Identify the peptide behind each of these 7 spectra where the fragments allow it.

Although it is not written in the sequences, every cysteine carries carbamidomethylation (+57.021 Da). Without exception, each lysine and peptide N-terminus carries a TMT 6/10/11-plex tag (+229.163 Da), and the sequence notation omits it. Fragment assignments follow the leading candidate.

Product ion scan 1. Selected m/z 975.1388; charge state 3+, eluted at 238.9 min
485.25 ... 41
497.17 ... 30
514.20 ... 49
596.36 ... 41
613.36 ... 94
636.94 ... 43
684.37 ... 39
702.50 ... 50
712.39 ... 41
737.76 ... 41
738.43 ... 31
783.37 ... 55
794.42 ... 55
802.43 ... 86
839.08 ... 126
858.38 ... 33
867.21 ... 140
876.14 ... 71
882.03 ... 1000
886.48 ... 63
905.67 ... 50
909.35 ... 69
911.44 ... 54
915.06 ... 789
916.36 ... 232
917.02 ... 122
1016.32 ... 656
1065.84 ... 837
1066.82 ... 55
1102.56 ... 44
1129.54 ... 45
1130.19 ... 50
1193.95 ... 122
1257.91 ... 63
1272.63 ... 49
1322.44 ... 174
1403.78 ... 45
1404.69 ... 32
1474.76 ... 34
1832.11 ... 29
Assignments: 794.42 [y6], 886.48 [b6], 1102.56 [b8], 1272.63 [b10], 1403.78 [b11], 1474.76 [b12], 737.76 [b12^2+], 802.43 [b13^2+], 867.21 [b14^2+], 1832.11 [b15], 916.36 [b15^2+], 1016.32 [b17^2+], 1065.84 [b18^2+], 1129.54 [b19^2+], 1193.95 [b20^2+], 1257.91 [b21^2+], 1322.44 [b22^2+], 1404.69 [b11 iso1]
Peptide call: VAEDLESEGLMAEEVQAVQQQEVY [very likely]
Precursor mass error: -2.1 ppm
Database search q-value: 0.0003
Observed mass: 2922.395 Da
Residues whose order the peaks leave open: V1-E6, S7-E8, G9-L10, Q16-A17, V23-Y24

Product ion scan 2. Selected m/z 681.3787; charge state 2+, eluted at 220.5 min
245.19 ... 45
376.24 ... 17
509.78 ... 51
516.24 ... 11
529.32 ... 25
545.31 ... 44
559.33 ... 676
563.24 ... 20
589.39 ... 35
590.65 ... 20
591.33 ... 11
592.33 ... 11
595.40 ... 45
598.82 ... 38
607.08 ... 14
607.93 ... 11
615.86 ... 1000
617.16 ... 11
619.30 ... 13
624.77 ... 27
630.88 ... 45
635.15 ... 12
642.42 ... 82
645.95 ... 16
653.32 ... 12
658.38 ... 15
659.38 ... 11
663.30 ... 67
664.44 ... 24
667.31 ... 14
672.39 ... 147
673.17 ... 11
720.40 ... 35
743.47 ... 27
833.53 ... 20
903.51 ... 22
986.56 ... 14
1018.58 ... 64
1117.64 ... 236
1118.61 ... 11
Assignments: 245.19 [y2], 720.40 [y6], 529.32 [b3], 642.42 [b4], 743.47 [b5], 903.51 [b6], 1018.58 [b7], 1117.64 [b8], 672.39 [precursor-18^2+], 1118.61 [b8 iso1]
Peptide call: AEVITCDVLL [near certain]
Precursor mass error: -3.4 ppm
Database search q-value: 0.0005
Protein's organism: Rattus norvegicus
Observed mass: 1360.743 Da
Residues whose order the peaks leave open: A1-V3

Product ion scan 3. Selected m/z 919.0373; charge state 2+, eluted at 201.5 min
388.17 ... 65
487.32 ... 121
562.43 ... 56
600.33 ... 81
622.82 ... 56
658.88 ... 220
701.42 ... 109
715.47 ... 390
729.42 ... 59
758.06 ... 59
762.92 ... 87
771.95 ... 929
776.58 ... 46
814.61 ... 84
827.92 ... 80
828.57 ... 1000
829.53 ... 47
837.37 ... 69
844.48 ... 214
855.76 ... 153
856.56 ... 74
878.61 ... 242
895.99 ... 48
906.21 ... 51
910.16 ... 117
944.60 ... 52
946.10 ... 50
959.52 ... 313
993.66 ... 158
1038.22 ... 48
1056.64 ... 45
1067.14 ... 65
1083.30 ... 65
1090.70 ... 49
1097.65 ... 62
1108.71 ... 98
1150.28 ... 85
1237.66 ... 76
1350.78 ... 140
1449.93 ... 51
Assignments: 878.61 [y5], 993.66 [y6], 1108.71 [y7], 1237.66 [y8], 1350.78 [y9], 1449.93 [y10], 388.17 [b2], 487.32 [b3], 600.33 [b4], 729.42 [b5], 844.48 [b6], 959.52 [b7], 658.88 [b8^2+], 715.47 [b9^2+], 771.95 [b10^2+], 828.57 [b11^2+], 1090.70 [y7-18], 762.92 [b10-18^2+], 701.42 [a5], 910.16 [precursor-18^2+]
Peptide call: SAVLEDDKLLLY [near certain]
Precursor mass error: -2.7 ppm
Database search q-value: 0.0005
Protein's organism: Rattus norvegicus
Observed mass: 1836.060 Da
Residues whose order the peaks leave open: S1-A2

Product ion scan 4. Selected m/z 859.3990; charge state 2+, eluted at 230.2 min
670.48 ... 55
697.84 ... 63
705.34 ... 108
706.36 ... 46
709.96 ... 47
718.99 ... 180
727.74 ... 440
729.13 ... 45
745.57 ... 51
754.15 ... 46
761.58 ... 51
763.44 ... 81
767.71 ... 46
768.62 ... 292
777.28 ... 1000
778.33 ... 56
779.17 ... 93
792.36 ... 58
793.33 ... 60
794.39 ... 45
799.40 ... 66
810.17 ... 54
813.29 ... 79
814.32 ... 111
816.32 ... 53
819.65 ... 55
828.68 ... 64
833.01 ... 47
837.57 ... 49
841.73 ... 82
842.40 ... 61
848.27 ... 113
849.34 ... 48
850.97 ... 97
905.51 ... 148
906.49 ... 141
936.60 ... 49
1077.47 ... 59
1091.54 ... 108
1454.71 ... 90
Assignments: 813.29 [y7], 705.34 [b5], 792.36 [b6], 905.51 [b7], 706.36 [b5 iso1]
Peptide call: VGDGM[+15.9949]SLGNDFDVF [toss-up]
Observed mass: 1716.783 Da

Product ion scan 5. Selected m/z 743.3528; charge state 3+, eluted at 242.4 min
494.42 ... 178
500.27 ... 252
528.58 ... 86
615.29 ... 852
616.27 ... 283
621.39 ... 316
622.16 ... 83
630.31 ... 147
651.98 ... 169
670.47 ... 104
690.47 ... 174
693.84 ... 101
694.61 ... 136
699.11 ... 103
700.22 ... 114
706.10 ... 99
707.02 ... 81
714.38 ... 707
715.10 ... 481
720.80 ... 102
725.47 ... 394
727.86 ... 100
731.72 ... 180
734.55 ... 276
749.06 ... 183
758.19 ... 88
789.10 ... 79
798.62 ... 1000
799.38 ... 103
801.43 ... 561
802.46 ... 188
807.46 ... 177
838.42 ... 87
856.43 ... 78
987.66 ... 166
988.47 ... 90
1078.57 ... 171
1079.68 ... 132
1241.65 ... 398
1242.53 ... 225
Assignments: 500.27 [y4], 615.29 [y5], 714.38 [y6], 801.43 [y7], 987.66 [y8], 494.42 [y8^2+], 1078.57 [b7], 1241.65 [b8], 621.39 [b8^2+], 758.19 [b10^2+], 807.46 [b11^2+], 798.62 [b11-18^2+], 616.27 [y5 iso1], 802.46 [y7 iso1], 988.47 [y8 iso1], 1079.68 [b7 iso1], 1242.53 [b8 iso1]
Peptide call: FLGWDDDYWSVDPLDR [very likely]
Precursor mass error: -2.7 ppm
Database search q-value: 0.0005
Protein's organism: Rattus norvegicus
Observed mass: 2227.037 Da
Residues whose order the peaks leave open: F1-D7, P13-R16

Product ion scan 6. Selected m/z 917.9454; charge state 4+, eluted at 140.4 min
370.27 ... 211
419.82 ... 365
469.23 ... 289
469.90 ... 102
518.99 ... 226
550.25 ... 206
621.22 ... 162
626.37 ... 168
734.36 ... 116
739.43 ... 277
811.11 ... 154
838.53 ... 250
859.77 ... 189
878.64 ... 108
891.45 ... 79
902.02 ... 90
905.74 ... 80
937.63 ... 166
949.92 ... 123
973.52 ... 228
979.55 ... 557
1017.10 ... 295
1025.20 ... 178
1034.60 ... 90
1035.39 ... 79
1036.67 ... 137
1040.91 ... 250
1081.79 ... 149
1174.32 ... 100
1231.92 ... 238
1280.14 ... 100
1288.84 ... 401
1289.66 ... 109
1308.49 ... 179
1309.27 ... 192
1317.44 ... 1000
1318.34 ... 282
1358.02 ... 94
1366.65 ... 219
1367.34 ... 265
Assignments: 550.25 [y4], 621.22 [y5], 734.36 [y6], 1034.60 [y9], 1025.20 [y18^2+], 1081.79 [y19^2+], 1174.32 [y21^2+], 1231.92 [y22^2+], 1288.84 [y23^2+], 859.77 [y23^3+], 1317.44 [y24^2+], 878.64 [y24^3+], 1366.65 [y25^2+], 626.37 [b4], 739.43 [b5], 370.27 [b5^2+], 838.53 [b6], 419.82 [b6^2+], 937.63 [b7], 1036.67 [b8], 518.99 [b8^2+], 811.11 [b14^2+], 949.92 [b16^2+], 1309.27 [b23-18^2+]
Peptide call: NNPAIVVVGNN[+0.9840]GQINYDHQNDGATQALASCQR [likely] / NNPAIVVVGN[+0.9840]NGQINYDHQNDGATQALASCQR [long shot] / NNPAIVVVGNNGQINYDHQN[+0.9840]DGATQALASCQR [long shot]
Observed mass: 3667.752 Da

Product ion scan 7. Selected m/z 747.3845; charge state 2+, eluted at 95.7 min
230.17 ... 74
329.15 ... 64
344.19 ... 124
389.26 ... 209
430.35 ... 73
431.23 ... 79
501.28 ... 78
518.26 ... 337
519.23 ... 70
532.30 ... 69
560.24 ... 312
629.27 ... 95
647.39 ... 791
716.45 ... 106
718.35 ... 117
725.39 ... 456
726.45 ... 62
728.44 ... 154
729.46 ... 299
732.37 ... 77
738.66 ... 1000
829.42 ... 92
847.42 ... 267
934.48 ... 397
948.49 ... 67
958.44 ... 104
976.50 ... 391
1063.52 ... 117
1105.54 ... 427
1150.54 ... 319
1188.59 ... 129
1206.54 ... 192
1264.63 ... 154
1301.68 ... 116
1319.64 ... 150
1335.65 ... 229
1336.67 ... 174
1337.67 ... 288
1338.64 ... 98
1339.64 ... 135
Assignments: 389.26 [y3], 518.26 [y4], 934.48 [y8], 1063.52 [y9], 1150.54 [y10], 344.19 [b1], 431.23 [b2], 560.24 [b3], 976.50 [b7], 1105.54 [b8], 1206.54 [b9], 1319.64 [b10], 501.28 [y4-17], 728.44 [b5-18], 958.44 [b7-18], 1188.59 [b9-18], 1301.68 [b10-18], 718.35 [a5], 948.49 [a7], 629.27 [b4-18 or y5-18], 647.39 [y5 or b4], 829.42 [b6-18 or y7-18], 847.42 [y7 or b6], 738.66 [precursor-18^2+], 519.23 [y4 iso1]
Peptide call: NSESVTEETLR [near certain]
Precursor mass error: -1.8 ppm
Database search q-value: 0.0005
Protein's organism: Rattus norvegicus
Observed mass: 1492.754 Da
Residues whose order the peaks leave open: S4-E7

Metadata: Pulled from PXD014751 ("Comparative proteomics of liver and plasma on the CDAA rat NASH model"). Organism of origin: Rattus norvegicus. Recorded for this sample: strain: Han Wistar (RjHan:WI); time: 12 weeks on diet; diet: CDAA and CSAA animals mixed in one TMT plex. Peptides were produced with trypsin as the protease. Mass spectrometer: Orbitrap Fusion Lumos. Fragmentation method: CID. Low-resolution MS/MS; allow 0.5 m/z on fragment masses.